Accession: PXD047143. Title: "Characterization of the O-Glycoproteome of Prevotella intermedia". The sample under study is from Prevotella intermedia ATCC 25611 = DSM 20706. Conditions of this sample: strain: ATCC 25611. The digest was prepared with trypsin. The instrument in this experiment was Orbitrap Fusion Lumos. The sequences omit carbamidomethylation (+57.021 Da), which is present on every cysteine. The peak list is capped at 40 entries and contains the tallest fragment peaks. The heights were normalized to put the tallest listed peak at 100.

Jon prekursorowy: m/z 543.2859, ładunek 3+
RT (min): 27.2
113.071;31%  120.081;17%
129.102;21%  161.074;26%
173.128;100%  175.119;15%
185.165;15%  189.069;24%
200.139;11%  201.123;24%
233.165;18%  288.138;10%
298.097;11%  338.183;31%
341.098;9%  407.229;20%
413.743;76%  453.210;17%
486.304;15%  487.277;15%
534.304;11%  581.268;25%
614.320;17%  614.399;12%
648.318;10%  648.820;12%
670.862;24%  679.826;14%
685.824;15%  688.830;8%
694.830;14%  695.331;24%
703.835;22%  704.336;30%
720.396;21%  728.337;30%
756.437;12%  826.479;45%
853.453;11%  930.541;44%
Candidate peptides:
  GMVLCHPGQIKPYK [90%]
Modified residues: only the fixed ones | Chemical formula: C73H118N20O18S2 | Theoretical neutral mass: 1626.8374 Da | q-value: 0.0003 | Species: Prevotella intermedia | Measured neutral mass: 1626.836 Da
Matched peaks: 129.102 y_1-H2O; 161.074 a_2; 189.069 b_2; 288.138 b_3; 407.229 y_3; 534.304 y_9^2+; 614.320 y_10^2+; 670.862 y_11^2+; 720.396 y_12^2+; 930.541 y_8